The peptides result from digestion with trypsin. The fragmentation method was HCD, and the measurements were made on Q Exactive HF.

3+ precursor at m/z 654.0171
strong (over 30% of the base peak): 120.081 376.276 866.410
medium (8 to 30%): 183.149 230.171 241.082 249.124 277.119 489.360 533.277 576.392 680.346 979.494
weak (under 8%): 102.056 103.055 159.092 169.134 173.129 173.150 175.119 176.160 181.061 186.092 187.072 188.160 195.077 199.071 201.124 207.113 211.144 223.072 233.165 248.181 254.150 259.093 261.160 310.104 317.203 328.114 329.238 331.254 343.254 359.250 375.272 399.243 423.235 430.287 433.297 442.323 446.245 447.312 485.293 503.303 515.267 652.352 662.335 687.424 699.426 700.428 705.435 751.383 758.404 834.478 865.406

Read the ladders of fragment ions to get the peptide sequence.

The 3+ precursor ion, m/z 654.0171, has neutral mass 1959.029 Da.

We read the y series from the C-terminus, starting from water plus a proton (19.018):
y1 376.276: +357.258 = K(+229.16)
y2 489.360: +113.084 = L/I
y3 576.392: +87.032 = S
y4 705.435: +129.043 = E
y5 834.478: +129.043 = E
Going from the last y ion to the whole peptide (MH+): 1125.56 = a gap, left open

b ladder as read from the N-terminus, with a proton (1.007) as the base:
b1 317.203: +316.196 = S with the terminal +229.16
b2 446.245: +129.042 = E
b3 533.277: +87.032 = S
b4 680.346: +147.069 = F
b5 751.383: +71.037 = A
b6 866.410: +115.027 = D
b7 979.494: +113.084 = L/I

From b 979.494, y 834.478 and the neutral mass: 147.07 = F

The peptide that matches is [TMT6plex]-SESFADLFEESLK[TMT6plex], with a calculated mass of 1959.024 Da. Caveat: nothing in these steps tells L from I.

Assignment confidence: 99%
Fragment assignments:
102.06	immonium E
120.08	immonium F
173.13	int. SL-CO
187.07	int. AD
201.12	int. SL
230.17	cleaved tag
233.17	int. LF-CO
241.08	int. EE-H2O
249.12	int. FE-CO
259.09	int. EE
261.16	int. LF
277.12	int. FE
317.20	b1
359.25	y1-NH3
376.28	y1
446.25	b2
489.36	y2
515.27	b3-H2O
533.28	b3
576.39	y3
652.35	a4
662.34	b4-H2O
680.35	b4
687.42	y4-H2O
705.44	y4
751.38	b5
834.48	y5
866.41	b6
979.49	b7